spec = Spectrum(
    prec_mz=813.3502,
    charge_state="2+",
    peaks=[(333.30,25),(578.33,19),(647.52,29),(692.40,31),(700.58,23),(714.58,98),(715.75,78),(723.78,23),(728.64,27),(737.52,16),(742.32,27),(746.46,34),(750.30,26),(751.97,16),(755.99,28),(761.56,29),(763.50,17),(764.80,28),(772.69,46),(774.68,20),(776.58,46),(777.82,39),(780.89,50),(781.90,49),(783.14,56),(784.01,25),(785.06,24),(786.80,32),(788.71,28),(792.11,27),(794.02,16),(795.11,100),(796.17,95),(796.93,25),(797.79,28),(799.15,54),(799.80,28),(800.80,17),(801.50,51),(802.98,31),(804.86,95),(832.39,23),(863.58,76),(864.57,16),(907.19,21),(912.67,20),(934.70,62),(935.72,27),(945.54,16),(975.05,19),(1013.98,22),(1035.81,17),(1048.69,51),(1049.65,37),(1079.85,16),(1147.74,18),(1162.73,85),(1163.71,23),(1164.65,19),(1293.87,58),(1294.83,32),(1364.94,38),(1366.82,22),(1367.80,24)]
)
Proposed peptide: M(+15.99)NAMNNASENASDLK (0.90) or MNAM(+15.99)NNASENASDLK (0.05)
The site of the modification is ambiguous.
Formula: C62H104N20O27S2
Intensity explained: 33%
Bond coverage: 10 of 14
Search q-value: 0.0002
Measured neutral mass: 1624.686 Da
Residues the ladder does not order: M1-N2, N10-A11, S12-D13, L14-K15
Peak annotations (top candidate): [(1162.73, "y(11)"), (863.58, "y(8)"), (934.70, "y(9)"), (1293.87, "y(12)"), (1048.69, "y(10)"), (776.58, "y(7)"), (1364.94, "y(13)"), (1049.65, "y(10) M+1"), (746.46, "b(7)-NH3"), (1294.83, "y(12) M+1"), (692.40, "b(6)"), (647.52, "y(6)"), (935.72, "y(9) M+1"), (333.30, "b(3)"), (832.39, "b(8)-H2O"), (1163.71, "y(11) M+1"), (1366.82, "b(13)"), (1164.65, "b(11)"), (578.33, "b(5)"), (763.50, "b(7)"), (864.57, "y(8) M+1")]

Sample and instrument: organism=Selaginella moellendorffii. The sample: run type: fraction series; material: green tissue; extract: native protein extract, size exclusion chromatography; fraction: SEC fraction 04. Enzyme used for proteolysis: trypsin. The instrument used was Orbitrap Fusion Lumos. Fragment tolerance: 0.5 m/z.